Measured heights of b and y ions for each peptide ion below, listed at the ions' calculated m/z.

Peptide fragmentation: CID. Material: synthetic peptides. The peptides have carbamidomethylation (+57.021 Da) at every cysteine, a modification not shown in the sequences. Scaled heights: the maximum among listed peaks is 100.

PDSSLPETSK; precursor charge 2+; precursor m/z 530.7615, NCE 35
213.087/22 (b2)
234.145/3 (y2)
300.119/19 (b3)
335.193/9 (y3)
387.151/4 (b4)
464.235/13 (y4)
482.235/32 (y9²⁺)
500.235/21 (b5)
561.288/100 (y5)
597.288/1 (b6)
674.372/22 (y6)
726.330/3 (b7)
761.404/19 (y7)
827.378/1 (b8)
848.436/69 (y8)
914.410/2 (b9)
963.463/22 (y9)

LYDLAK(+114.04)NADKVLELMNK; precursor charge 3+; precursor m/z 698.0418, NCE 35
261.156/7 (y2)
277.155/8 (b2)
374.207/3 (y6²⁺)
392.196/30 (y3)
409.724/2 (b6²⁺)
423.741/1 (y7²⁺)
466.745/4 (b7²⁺)
487.789/6 (y8²⁺)
502.264/4 (b8²⁺)
505.266/24 (b4)
545.302/100 (y9²⁺)
559.777/8 (b9²⁺)
576.303/10 (b5)
580.821/7 (y10²⁺)
623.825/19 (b10²⁺)
634.323/39 (y5)
637.842/6 (y11²⁺)
673.359/47 (b11²⁺)
729.901/21 (b12²⁺)
747.407/60 (y6)
758.911/13 (y12²⁺)
794.422/30 (b13²⁺)
818.441/8 (b6)
846.475/35 (y7)
850.965/25 (b14²⁺)
908.485/69 (y15²⁺)
916.485/28 (b15²⁺)
932.484/12 (b7)
973.506/16 (b16²⁺)
974.570/8 (y8)
990.017/11 (y16²⁺)
1003.521/7 (b8)
1089.597/7 (y9)
1118.548/3 (b9)
1160.634/4 (y10)
1246.643/2 (b10)
1345.711/1 (b11)

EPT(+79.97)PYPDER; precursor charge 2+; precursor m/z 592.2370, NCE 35
175.119/3 (y1)
227.103/1 (b2)
304.162/25 (y2)
388.682/2 (y6²⁺)
408.117/2 (b3)
419.188/3 (y3)
479.189/4 (y7²⁺)
505.169/1 (b4)
516.241/100 (y4)
527.716/4 (y8²⁺)
668.233/2 (b5)
679.305/3 (y5)
765.286/2 (b6)
776.357/12 (y6)
880.312/7 (b7)

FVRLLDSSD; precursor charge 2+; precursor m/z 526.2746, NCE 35
221.077/12 (y2)
247.144/15 (b2)
308.109/9 (y3)
315.210/3 (b5²⁺)
372.724/4 (b6²⁺)
403.245/24 (b3)
416.240/10 (b7²⁺)
423.136/16 (y4)
452.740/9 (y8²⁺)
459.756/100 (b8²⁺)
516.329/9 (b4)
536.220/4 (y5)
629.413/42 (b5)
649.304/15 (y6)
744.440/26 (b6)
805.405/25 (y7)
831.472/18 (b7)
904.473/1 (y8)
918.504/23 (b8)

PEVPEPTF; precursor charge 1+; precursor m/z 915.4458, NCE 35
267.134/2 (y2)
326.171/7 (b3)
364.187/51 (y3)
493.229/1 (y4)
552.266/25 (b5)
590.282/100 (y5)
689.350/15 (y6)
750.367/14 (b7)

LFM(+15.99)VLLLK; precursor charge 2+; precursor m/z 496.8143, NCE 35
147.113/2 (y1)
260.197/7 (y2)
261.160/20 (b2)
373.281/14 (y3)
408.195/11 (b3)
440.272/17 (y7²⁺)
486.365/10 (y4)
507.264/3 (b4)
585.433/29 (y5)
620.348/9 (b5)
732.469/100 (y6)
733.432/41 (b6)
846.516/9 (b7)
879.537/13 (y7)

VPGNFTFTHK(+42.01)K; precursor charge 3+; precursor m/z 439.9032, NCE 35
197.128/3 (b2)
278.166/2 (y4²⁺)
317.218/2 (y2)
351.700/2 (y5²⁺)
454.277/3 (y3)
555.325/5 (y4)
561.291/46 (y9²⁺)
586.298/2 (b10²⁺)
609.817/100 (y10²⁺)
616.309/2 (b6)
702.393/2 (y5)